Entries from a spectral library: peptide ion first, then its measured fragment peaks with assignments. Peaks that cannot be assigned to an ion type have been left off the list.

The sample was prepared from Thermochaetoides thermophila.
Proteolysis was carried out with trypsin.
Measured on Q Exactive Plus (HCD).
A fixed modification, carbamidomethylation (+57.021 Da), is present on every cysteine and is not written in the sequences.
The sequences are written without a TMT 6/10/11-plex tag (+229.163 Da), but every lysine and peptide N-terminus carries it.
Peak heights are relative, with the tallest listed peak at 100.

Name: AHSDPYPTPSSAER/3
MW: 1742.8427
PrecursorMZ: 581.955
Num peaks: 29
110.0710 6 immonium H
136.0753 8 immonium Y
171.1124 13 int. PT-CO
175.1184 11 y1
199.1072 9 int. PT
219.6358 6 b2(2+)
230.1697 25 whole tag
301.2057 6 b1
311.6597 13 b4-H2O(2+)
320.6650 70 b4(2+)
323.6600 13 y6(2+)
369.1913 23 b5(2+)
438.2648 9 b2
450.7208 5 b6(2+)
462.2300 4 y4
525.2959 7 b3
549.2620 9 y5
622.3099 5 b4-H2O
640.3239 100 b4
646.3138 65 y6
737.3770 7 b5
747.3619 14 y7
826.4042 14 y8-H2O
844.4139 96 y8
872.4445 14 a6
900.4409 22 b6
1007.4769 4 y9
1104.5267 4 y10
1105.5315 5 y10 iso1
Match probability: 99%

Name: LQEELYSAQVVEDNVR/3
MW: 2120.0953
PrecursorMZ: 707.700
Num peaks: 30
102.0547 6 immonium E
136.0753 51 immonium Y
159.0761 9 int. SA
175.1186 12 y1
200.1026 7 int. AQ
230.1696 20 whole tag
287.1338 6 int. SAQ
343.2531 6 b1
388.2290 19 y3
470.7436 6 y8-H2O(2+)
471.3116 9 b2
503.2533 14 y4
600.3551 17 b3
632.2985 35 y5
729.3950 89 b4
731.3657 85 y6
814.4884 9 a5
830.4351 52 y7
842.4806 100 b5
940.4792 6 y8-H2O
941.4644 13 y8-NH3
958.4941 31 y8
1005.5432 28 b6
1029.5310 13 y9
1074.5664 15 b7-H2O
1092.5740 13 b7
1116.5601 15 y10
1145.5994 8 b8-H2O
1163.6116 8 b8
1291.6703 7 b9
Match probability: 90%